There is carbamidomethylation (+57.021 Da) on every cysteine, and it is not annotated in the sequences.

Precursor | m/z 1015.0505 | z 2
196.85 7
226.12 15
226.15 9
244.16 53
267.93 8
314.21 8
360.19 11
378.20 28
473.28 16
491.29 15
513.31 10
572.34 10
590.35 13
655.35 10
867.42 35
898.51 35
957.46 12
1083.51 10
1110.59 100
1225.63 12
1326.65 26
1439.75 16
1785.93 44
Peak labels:
- 226.15: y2-H2O
- 244.16: y2
- 314.21: internal TLV
- 360.19: b3-H2O
- 378.20: b3
- 473.28: b4-H2O
- 491.29: b4
- 572.34: b5-H2O
- 590.35: b5
- 898.51: y8
- 1110.59: y10
- 1326.65: y12
- 1439.75: y13
- 1785.93: b16
Rank 1: LYTLVLTDPDAPSRKDPK - fairly high, 90%
Error: -1.3 ppm | Share of listed intensity explained: 76% | Precursor neutral mass: 2028.086 Da | Residues the ladder does not order: L1-T3, T7-D8, P9-D10, A11-D16, P17-K18

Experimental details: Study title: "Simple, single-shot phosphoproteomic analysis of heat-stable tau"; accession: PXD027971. Organisms in this study: Macaca mulatta and Rattus norvegicus. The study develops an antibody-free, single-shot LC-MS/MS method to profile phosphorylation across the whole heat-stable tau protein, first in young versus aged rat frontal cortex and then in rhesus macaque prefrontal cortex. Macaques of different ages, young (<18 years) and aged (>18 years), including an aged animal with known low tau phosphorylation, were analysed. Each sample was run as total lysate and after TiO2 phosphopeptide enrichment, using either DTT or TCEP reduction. Experimental condition: material: dorsolateral prefrontal cortex; time: 7 years of age; age group: young; extract: heat-stable fraction, total lysate (unenriched). Digestion was done with trypsin. Instrument: Q Exactive.